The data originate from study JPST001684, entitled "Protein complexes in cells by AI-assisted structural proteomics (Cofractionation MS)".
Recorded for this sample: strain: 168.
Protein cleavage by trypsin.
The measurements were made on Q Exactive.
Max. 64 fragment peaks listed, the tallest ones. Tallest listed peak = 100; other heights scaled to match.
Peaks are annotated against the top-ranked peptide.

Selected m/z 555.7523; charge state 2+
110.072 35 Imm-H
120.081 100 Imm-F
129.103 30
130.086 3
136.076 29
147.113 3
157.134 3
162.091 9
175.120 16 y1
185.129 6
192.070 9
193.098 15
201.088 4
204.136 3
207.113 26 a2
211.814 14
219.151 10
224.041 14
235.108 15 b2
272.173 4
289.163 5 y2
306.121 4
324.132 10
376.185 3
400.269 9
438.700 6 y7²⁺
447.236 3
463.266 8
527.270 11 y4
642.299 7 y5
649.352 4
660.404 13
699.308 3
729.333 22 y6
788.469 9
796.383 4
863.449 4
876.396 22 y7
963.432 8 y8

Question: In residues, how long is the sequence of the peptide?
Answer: The peptide has 9 residues.

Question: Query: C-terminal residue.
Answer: R, that is, arginine.

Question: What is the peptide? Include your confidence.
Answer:
1) FSFSDTHNR [high]

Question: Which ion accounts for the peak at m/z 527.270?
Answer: What appears at m/z 527.270 is y4, namely the last 4 residues (THNR), charge 1+.